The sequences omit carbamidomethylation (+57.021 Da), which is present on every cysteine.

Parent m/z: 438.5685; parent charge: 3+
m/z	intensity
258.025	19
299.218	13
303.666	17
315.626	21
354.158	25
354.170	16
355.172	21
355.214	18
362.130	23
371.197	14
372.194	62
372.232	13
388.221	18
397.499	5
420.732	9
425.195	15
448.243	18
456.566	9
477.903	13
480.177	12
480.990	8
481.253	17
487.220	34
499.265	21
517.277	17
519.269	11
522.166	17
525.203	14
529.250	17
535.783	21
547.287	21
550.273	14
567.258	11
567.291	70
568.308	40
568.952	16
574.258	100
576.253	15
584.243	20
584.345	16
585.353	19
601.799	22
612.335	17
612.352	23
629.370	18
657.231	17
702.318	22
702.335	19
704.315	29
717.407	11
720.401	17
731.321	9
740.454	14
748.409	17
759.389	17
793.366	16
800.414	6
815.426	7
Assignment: RVDQLKSDQS[Dehydrated]R (very likely)
Molecular formula: C53H92N20O19; Monoisotopic mass: 1312.6848 Da; Error: -0.8 ppm; Intensity explained: 29%; Backbone bonds with an ion: 7 of 10; Protein match: Keratin, type II cytoskeletal 1 (KRT1, P04264); Position in protein: 241-251; Protein's organism: Homo sapiens; Measured neutral mass: 1312.684 Da
Matched peaks: 372.194 y3 +QS[Dehydrated]R | 487.220 y4 +D | 574.258 y5 +S | 815.426 y7 +LK | 371.197 b3 +RVD | 499.265 b4 +Q | 612.352 b5 +L | 740.454 b6 +K | 535.783 b9²⁺ +SDQ | 355.172 y3-NH3 | 481.253 b4-H2O

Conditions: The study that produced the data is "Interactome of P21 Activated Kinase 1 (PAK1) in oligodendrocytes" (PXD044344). The origin of the sample is Rattus norvegicus. The study asks which proteins bind P21-activated kinase 1 (PAK1) in oligodendrocytes, to find candidate regulators that keep PAK1 inactive during myelin formation. PAK1 was immunoprecipitated from primary rat oligodendrocyte cultures and its binding partners were identified by mass spectrometry. Sample details: material: primary oligodendrocyte culture cells; treatment: anti-PAK1 immunoprecipitation; time: 4 days in vitro; extract: PAK1 immunoprecipitate, in-gel trypsin digest. Enzymatic digestion was performed using trypsin. Instrument for these spectra: timsTOF Pro.